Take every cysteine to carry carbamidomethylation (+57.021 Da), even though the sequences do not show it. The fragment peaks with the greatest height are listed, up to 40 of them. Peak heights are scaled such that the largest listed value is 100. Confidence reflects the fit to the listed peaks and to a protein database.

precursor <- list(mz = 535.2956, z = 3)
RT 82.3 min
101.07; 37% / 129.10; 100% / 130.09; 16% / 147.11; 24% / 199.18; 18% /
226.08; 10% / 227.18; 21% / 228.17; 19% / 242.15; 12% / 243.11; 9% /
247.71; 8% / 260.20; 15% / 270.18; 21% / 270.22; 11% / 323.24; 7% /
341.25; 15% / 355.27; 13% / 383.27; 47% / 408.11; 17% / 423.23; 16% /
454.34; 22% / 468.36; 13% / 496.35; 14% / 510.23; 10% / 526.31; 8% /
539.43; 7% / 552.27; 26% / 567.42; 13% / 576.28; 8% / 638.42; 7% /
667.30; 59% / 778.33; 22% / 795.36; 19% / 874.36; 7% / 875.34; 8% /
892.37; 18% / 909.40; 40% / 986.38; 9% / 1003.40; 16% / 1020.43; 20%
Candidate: VKLLIQNQDEM[+31.9898]LK (45%); or VKILIQNQDEM[+31.9898]IK (45%)
Observed mass: 1602.865 Da
Peak annotations, taking the likeliest candidate: Imm-Q at 101.07; y1-H2O at 129.10; y1-NH3 at 130.09; y1 at 147.11; int(LL-CO) at 199.18; int(LL) at 227.18; b2 at 228.17; int(IQ) at 242.15; int(QN) at 243.11; y2 at 260.20; b3-H2O at 323.24; b3 at 341.25; int(KLL) at 355.27; int(DEM[+31.9898]) at 408.11; y3 at 423.23; b4 at 454.34; int(KLLI) at 468.36; y8-H2O++ at 510.23; a5 at 539.43; y4 at 552.27; b5 at 567.42; y5 at 667.30; y6-NH3 at 778.33; y6 at 795.36; y7-NH3 at 892.37; y7 at 909.40; y8-NH3 at 1020.43

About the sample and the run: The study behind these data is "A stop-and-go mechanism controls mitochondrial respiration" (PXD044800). Taxonomy: Saccharomyces cerevisiae. Sample conditions: material: mitochondria. Digest: trypsin. The instrument was Orbitrap Exploris 480.